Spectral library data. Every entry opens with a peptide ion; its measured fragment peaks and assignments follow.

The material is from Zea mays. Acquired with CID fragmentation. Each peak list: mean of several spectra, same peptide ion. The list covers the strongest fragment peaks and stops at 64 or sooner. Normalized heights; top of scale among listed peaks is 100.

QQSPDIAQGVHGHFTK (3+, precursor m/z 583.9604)
[240.093,28.3] "b2-NH3"
[248.156,11.8] "y2"
[257.119,15.6] "b2"
[300.114,34.2] "int(SPD)"
[326.139,18.7] "b3-H2O"
[385.203,20.3]
[395.223,26.1] "y3"
[466.220,20.3]
[469.569,36.9] "y13^3"
[505.753,23.0] "y9^2"
[522.173,36.0]
[532.278,23.6] "y4"
[538.218,63.1] "b5-H2O"
[538.262,17.7]
[541.271,49.1] "y10^2"
[556.226,13.0] "b5"
[567.264,8.9]
[572.274,32.5] "y5-NH3"
[577.947,74.8] "prec-H2O^3"
[589.302,79.5] "y5"
[597.811,26.6] "y11^2"
[607.287,13.1]
[651.299,49.1] "b6-H2O"
[651.333,24.6]
[655.325,70.1] "y12^2"
[669.310,36.8] "b6"
[687.321,12.8]
[695.351,17.8]
[703.852,90.9] "y13^2"
[722.337,30.3] "b7-H2O"
[726.358,100.0] "y6"
[729.341,18.9]
[736.341,13.8]
[737.372,27.6]
[738.367,53.3] "y14-H2O^2"
[747.367,72.2] "y14^2"
[778.367,19.4]
[802.883,18.3] "y15-NH3^2"
[825.422,26.2] "y7"
[882.443,95.7] "y8"
[891.448,35.5]
[907.421,27.0]
[922.448,16.9]
[923.451,47.2]
[935.433,10.8]
[992.489,15.5] "y9-H2O"
[994.477,16.4]
[1010.499,43.0] "y9"
[1012.490,17.2]
[1081.538,50.4] "y10"
Match confidence: 0.99

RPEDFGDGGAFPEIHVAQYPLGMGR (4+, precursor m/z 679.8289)
[420.195,24.7] "y4"
[437.681,10.0] "b8^2"
[449.244,8.5]
[466.193,9.7] "b9^2"
[477.238,16.1] "int(PEIH)"
[496.737,12.3]
[498.223,23.2] "b4"
[533.278,21.0] "y5"
[576.305,19.5] "int(PEIHV)"
[614.807,19.7] "y11^2"
[630.330,84.4] "y6"
[645.291,15.4] "b5"
[647.343,12.6] "int(PEIHVA)"
[671.349,11.4] "y12^2"
[702.309,25.2] "b6"
[775.398,21.7]
[775.887,7.7] "y14-NH3^2"
[784.396,100.0] "y14^2"
[793.392,24.0] "y7"
[817.336,30.0] "b7"
[857.928,25.8] "y15^2"
[874.358,12.8] "b8"
[893.450,10.6] "y16^2"
[898.913,7.9]
[913.370,9.1] "b9-H2O"
[921.450,15.5] "y8"
[923.462,8.0]
[931.377,58.6] "b9"
[950.466,10.4] "y18^2"
[962.437,18.0] "b18^2"
[974.418,18.7] "a10"
[984.403,12.9] "b10-H2O"
[992.484,45.2] "y9"
[1002.414,71.4] "b10"
[1091.548,16.6] "y10"
[1149.481,10.9] "b11"
[1228.608,9.6] "y11"
Match confidence: 0.99